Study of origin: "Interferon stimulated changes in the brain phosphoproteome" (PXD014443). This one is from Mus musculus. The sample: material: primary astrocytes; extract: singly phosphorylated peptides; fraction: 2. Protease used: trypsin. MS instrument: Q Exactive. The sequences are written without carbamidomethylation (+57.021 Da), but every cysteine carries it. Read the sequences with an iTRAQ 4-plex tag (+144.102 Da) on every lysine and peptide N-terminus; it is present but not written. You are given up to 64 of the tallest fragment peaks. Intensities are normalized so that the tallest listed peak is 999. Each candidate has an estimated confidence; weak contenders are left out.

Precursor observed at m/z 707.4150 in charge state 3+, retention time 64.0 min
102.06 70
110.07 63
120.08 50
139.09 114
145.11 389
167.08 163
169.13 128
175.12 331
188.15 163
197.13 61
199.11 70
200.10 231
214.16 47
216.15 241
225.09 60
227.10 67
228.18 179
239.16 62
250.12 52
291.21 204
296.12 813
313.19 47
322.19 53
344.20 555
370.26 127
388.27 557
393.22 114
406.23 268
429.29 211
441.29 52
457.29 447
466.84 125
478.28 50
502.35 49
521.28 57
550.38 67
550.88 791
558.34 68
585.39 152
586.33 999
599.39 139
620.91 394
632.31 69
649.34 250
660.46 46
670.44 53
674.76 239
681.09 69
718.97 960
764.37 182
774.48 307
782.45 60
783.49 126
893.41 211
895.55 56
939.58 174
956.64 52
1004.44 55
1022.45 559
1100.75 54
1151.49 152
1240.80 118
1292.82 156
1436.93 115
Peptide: AQLEPVAS(ph)PAKKPK
Probability correct: 99%
Modifications: phosphorylation on S8 | Formula: C82[13C]12H163N22[15N]4O26P | Error: -1.0 ppm | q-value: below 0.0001 | Source protein: Plectin (Plec, Q9QXS1) | Precursor neutral mass: 2119.223 Da | Residues the ladder does not order: P5-V6, A7-S8
Ions assigned: 291.21 y1, 388.27 y2, 660.46 y3, 466.84 y4 2+, 502.35 y5 2+, 1100.75 y6, 550.88 y6 2+, 216.15 b1, 344.20 b2, 457.29 b3, 586.33 b4, 782.45 b6, 370.26 y2-H2O, 585.39 y7-H3PO4 2+, 1240.80 y8-H3PO4, 620.91 y8-H3PO4 2+, 670.44 y9-H3PO4 2+, 1436.93 y10-H3PO4, 718.97 y10-H3PO4 2+, 783.49 y11-H3PO4 2+, 188.15 a1, 429.29 a3, 558.34 a4, 674.76 parent-H3PO4 3+, 169.13 PV-CO internal, 197.13 PV internal, 199.11 EP-CO internal, 227.10 EP internal, 441.29 PAK internal, 102.06 E immonium, 145.11 cleaved tag